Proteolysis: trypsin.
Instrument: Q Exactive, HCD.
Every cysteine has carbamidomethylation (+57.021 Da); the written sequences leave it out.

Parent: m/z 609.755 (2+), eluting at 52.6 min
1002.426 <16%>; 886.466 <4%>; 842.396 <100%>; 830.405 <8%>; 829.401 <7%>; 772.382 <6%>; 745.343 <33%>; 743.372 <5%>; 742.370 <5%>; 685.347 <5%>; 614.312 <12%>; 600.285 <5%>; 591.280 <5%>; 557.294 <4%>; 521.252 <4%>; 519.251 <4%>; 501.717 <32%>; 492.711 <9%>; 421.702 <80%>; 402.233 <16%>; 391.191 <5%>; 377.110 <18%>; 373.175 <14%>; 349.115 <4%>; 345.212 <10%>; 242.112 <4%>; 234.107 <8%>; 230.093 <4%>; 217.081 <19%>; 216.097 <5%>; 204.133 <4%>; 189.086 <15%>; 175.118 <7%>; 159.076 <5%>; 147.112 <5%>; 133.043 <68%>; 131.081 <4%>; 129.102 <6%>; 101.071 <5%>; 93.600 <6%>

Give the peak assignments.
101.071 imm(Q), 133.043 imm(C(cam)), 175.118 y1, 189.086 a2, 216.097 int QS, 217.081 b2, 349.115 a3, 373.175 y6(2+), 377.110 b3, 391.191 y3, 421.702 y7(2+), 492.711 y8-H2O(2+), 501.717 y8(2+), 519.251 y4, 745.343 y6, 842.396 y7, 1002.426 y8

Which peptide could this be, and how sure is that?
1. SECPPEQSER 99%

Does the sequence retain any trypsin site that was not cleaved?
There are none.

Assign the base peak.
Peak m/z 842.396 -> y7: the last 7 residues (PPEQSER), charge 1+.

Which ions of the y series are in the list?
y1, y3, y4, y6, y7 and y8.